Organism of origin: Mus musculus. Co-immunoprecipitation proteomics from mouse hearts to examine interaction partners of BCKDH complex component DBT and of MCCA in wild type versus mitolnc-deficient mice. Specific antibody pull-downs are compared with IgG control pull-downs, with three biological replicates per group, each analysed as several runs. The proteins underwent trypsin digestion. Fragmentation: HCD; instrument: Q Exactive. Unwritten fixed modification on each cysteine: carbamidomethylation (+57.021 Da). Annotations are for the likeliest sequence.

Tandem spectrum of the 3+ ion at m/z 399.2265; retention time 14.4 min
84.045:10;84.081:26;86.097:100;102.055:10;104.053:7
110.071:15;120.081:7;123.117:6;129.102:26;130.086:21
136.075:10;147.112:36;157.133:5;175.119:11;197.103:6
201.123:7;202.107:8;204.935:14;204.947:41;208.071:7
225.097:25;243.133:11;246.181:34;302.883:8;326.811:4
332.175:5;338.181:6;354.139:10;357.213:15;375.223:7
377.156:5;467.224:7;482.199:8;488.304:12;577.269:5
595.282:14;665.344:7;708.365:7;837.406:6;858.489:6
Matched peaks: 147.112 y_1 | 246.181 y_2 | 375.223 y_3 | 488.304 y_4 | 858.489 y_7 | 201.123 b_2 | 338.181 b_3 | 467.224 b_4 | 595.282 b_5 | 708.365 b_6 | 129.102 y_1-H2O | 130.086 y_1-NH3 | 357.213 y_3-H2O | 577.269 b_5-H2O | 197.103 internal SH-CO | 225.097 internal SH | 243.133 internal LE | 354.139 internal SHE | 482.199 internal SHEQ | 84.045 imm E-H2O | 84.081 imm K-NH3 | 86.097 imm L/I | 102.055 imm E | 110.071 imm H
Proposed peptide: LSHEQLLEVK
How sure: 0.99
Molecular formula: C53H90N14O17
Calculated monoisotopic mass: 1194.6608 Da
Mass error: -2.6 ppm
Cleavages seen: 8 of 9
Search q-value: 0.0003
Taxon: Mus musculus
Measured neutral mass: 1194.658 Da
Stretches of unproven order: L1-S2